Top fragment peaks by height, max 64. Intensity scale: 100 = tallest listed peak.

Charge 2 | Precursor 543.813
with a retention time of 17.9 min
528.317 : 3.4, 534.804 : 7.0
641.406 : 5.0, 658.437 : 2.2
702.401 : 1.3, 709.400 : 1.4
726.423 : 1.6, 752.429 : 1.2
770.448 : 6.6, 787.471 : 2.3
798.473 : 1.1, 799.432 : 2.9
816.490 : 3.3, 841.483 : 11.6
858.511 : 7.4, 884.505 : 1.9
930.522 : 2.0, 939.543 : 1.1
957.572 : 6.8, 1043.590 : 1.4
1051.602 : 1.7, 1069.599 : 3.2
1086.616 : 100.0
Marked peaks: y5 at 658.437 | y6 +E at 787.471 | y7 +A at 858.511 | y8 +V at 957.572 | b7 at 799.432 | y4-NH3 at 528.317 | y5-NH3 at 641.406 | y6-NH3 at 770.448 | y7-NH3 at 841.483 | y8-H2O at 939.543 | p-H2O^2+ at 534.804 | p at 1086.616
Proposed peptide: EVAELTRLR, confident
Modified residues: none; Calculated monoisotopic mass: 1085.6193 Da; Intensity explained: 89%; Backbone bonds with an ion: 5 of 8; Protein: Spectrin beta chain, non-erythrocytic 1 (SPTBN1, Q01082); Precursor neutral mass: 1085.611 Da; Order not shown by the fragments: L5-R7, L8-R9

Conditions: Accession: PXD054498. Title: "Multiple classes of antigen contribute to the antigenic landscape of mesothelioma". The sample comes from Homo sapiens. Sample details: material: pleural effusion cells; clinical group: epithelioid malignant pleural mesothelioma; extract: HLA class I peptides (W6/32 immunoprecipitation). Protease digestion: not performed. The instrument in this experiment was Bruker Daltonics timsTOF series.